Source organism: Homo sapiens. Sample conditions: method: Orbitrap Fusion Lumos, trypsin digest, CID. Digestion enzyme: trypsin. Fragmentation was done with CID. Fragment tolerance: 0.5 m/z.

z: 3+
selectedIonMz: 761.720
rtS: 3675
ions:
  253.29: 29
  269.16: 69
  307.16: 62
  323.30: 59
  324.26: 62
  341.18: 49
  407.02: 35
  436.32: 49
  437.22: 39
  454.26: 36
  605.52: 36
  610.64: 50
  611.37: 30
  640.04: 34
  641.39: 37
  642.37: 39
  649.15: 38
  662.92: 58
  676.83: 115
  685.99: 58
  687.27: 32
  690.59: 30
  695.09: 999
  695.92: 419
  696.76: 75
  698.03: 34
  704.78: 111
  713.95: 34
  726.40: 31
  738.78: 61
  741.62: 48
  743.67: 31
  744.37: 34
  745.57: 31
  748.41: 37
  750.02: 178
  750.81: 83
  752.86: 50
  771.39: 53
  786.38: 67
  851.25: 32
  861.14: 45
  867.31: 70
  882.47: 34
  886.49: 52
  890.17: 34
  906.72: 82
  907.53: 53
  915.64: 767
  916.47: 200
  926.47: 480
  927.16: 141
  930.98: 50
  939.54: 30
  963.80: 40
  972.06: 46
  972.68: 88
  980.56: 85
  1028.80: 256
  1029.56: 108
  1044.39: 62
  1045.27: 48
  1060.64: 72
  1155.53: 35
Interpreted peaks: 307.16 (y2 +C[Carbamidomethyl]K) | 642.37 (y5 +HVV) | 771.39 (y6 +E) | 886.49 (y7 +D) | 1044.39 (y9 +GT) | 915.64 (y16++) | 972.06 (y17++ +L) | 1028.80 (y18++ +L) | 341.18 (b3 +QVL) | 454.26 (b4 +L) | 980.56 (b9) | 890.17 (b16++) | 939.54 (b17++ +V) | 323.30 (b3-H2O) | 436.32 (b4-H2O) | 906.72 (y16-H2O++ or y16-NH3++) | 1045.27 (y9 isotope)
Assignment: QVLLPSKDVMQGTDEHVVC[Carbamidomethyl]K
Conf.: 99%
PTMs: carbamidomethylation on C19 | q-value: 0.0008 | Protein match: Immunoglobulin heavy constant mu (IGHM, P01871) | Residues: 70-89 | Organism: Homo sapiens | Measured neutral mass: 2282.138 Da | Specificity: one end was not made by the enzyme | Order not shown by the fragments: Q1-V2, P5-V9, M10-Q11, G12-T13, C19-K20